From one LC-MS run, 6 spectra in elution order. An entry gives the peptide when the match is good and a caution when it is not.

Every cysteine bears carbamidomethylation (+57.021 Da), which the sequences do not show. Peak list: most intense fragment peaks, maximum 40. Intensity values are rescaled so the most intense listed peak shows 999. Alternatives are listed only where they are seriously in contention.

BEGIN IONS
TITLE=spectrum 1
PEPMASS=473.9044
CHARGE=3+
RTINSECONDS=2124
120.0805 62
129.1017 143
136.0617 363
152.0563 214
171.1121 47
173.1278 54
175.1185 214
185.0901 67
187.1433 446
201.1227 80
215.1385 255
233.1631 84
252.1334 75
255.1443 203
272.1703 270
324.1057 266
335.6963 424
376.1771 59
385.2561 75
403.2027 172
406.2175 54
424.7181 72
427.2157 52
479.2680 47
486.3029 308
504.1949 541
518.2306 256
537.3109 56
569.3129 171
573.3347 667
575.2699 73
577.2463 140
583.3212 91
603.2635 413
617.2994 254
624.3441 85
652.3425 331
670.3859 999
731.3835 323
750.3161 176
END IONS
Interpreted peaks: {"670.39": "y6+", "573.33": "y5+", "504.19": "b4-H2O+", "187.14": "internal TL-CO", "335.70": "y6++", "603.26": "b5-H2O+", "652.34": "b6-H3PO4+", "486.30": "y4+", "272.17": "y2+", "324.11": "b2+", "518.23": "b9++", "215.14": "internal TL", "175.12": "y1+", "255.14": "y2-NH3+", "750.32": "b6+", "201.12": "internal TV", "385.26": "y3+", "185.09": "internal PS", "173.13": "internal TV-CO", "427.22": "internal PTVE"}
Shortlist: {"RS(ph)PTVEPSTLPR": 0.98}
PTMs: phosphorylation on S2; Cleavages seen: 7 of 11

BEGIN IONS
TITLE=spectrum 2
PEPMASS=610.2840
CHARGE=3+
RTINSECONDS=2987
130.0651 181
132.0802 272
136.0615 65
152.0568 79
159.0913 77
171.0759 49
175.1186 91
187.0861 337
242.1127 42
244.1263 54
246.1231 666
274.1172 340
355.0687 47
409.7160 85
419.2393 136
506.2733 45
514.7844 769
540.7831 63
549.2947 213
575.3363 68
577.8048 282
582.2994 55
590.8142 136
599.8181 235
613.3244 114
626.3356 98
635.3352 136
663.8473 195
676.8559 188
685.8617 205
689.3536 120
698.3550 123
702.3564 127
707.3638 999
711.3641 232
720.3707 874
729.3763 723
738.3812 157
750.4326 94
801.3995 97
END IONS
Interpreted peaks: {"514.78": "y9++", "729.38": "y14-H3PO4++", "246.12": "a2+", "274.12": "b2+", "599.82": "y11-H3PO4++", "549.29": "y10-H3PO4++", "685.86": "y13-H3PO4++", "419.24": "y3+", "635.34": "y12-H3PO4++", "801.40": "y7-NH3+", "175.12": "y1+", "409.72": "y7++", "159.09": "W immonium", "575.34": "y4+", "506.27": "y9-NH3++"}
Shortlist: {"SWSTATS(ph)PLGGERPFR": 0.98}
PTMs: phosphorylation on S7; Cleavages seen: 6 of 15

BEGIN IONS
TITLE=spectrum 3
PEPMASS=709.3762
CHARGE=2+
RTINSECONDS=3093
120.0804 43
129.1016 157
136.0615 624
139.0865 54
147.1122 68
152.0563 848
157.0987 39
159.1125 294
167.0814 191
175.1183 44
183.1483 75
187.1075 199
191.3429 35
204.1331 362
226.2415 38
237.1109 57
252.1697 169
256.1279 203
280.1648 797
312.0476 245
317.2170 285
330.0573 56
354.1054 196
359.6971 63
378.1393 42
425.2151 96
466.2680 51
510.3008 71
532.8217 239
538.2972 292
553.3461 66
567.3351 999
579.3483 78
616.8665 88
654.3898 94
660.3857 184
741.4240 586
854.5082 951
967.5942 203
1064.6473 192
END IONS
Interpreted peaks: {"567.34": "y11-H3PO4++", "854.51": "y8+", "741.42": "y7+", "204.13": "y2+", "159.11": "a2+", "317.22": "y3+", "532.82": "y10++", "256.13": "b3-H3PO4+", "967.59": "y9+", "187.11": "b2+", "354.11": "b3+", "1064.65": "y10+", "660.39": "parent-H3PO4++", "129.10": "y1-H2O+", "425.22": "internal STHV", "654.39": "y6+", "616.87": "y12-H3PO4++", "579.35": "b6-H3PO4+", "147.11": "y1+", "553.35": "y5+", "466.27": "b5-H3PO4+", "378.14": "internal S(ph)PL"}
Shortlist: {"SVS(ph)PLLSTHVLGK": 0.99}
PTMs: phosphorylation on S3; Cleavages seen: 10 of 12

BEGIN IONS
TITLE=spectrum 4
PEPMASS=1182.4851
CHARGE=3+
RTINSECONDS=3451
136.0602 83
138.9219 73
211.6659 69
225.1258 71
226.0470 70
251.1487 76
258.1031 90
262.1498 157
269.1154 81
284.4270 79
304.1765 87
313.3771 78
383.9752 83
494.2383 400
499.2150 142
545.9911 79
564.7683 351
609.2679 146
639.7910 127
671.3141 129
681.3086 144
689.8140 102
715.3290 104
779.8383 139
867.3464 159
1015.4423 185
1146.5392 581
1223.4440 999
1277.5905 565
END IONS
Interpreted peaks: {"1223.44": "y11-H3PO4+", "1146.54": "b11+", "1277.59": "b12+", "494.24": "y4+", "564.77": "b11-H2O++", "1015.44": "b10-H2O+", "867.35": "y7+", "262.15": "y2+", "609.27": "y5+", "671.31": "b6+", "689.81": "b13++", "304.18": "b3-H2O+", "251.15": "b2+"}
Shortlist: {"HLAGYESSSTLMTSELESTSLGDS(ph)DEEDTMSR": 0.90}
PTMs: phosphorylation on S24; Cleavages seen: 9 of 31

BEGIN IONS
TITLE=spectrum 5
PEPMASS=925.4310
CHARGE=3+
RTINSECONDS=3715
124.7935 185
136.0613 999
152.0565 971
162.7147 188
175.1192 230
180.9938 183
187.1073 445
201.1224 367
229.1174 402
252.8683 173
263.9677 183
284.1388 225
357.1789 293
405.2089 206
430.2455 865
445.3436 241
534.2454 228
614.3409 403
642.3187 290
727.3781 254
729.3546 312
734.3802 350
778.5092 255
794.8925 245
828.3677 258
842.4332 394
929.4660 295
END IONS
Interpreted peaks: {"430.25": "y3+", "187.11": "internal VS", "229.12": "b2+", "842.43": "y7+", "201.12": "a2+", "734.38": "b6+", "729.35": "y6+", "929.47": "y8+", "357.18": "b3+", "642.32": "y5+", "828.37": "b14-H2O++", "284.14": "internal PW", "405.21": "internal LQY"}
Shortlist: {"DLQYITVSKEELS(ph)SGDSLSPDPWK": 0.40, "DLQYITVSKEELSS(ph)GDSLSPDPWK": 0.30, "DLQYITVS(ph)KEELSSGDSLSPDPWK": 0.05, "DLQYIT(ph)VSKEELSSGDSLSPDPWK": 0.05}

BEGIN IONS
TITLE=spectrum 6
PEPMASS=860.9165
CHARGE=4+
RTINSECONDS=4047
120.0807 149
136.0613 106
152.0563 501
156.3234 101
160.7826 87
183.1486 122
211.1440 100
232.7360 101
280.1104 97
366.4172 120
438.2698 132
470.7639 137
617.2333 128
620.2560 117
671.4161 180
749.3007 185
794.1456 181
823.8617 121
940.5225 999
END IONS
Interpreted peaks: {"940.52": "y9+", "749.30": "b6+", "671.42": "y6+", "120.08": "F immonium", "470.76": "y9++", "183.15": "internal PL-CO", "620.26": "b5+", "211.14": "internal PL"}
Shortlist: {"ARS(ph)PQELDQGTGAALCFFNPLFPGDLGPTKR": 0.60}

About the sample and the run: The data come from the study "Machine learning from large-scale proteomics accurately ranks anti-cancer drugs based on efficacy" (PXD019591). The origin of the sample is Homo sapiens. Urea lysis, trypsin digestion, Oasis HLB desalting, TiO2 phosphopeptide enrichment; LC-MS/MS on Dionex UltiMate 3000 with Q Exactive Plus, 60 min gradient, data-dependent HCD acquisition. The sample: material: cancer cell line. Digestion of the proteins employed trypsin. Mass spectrometer used: Q Exactive Plus.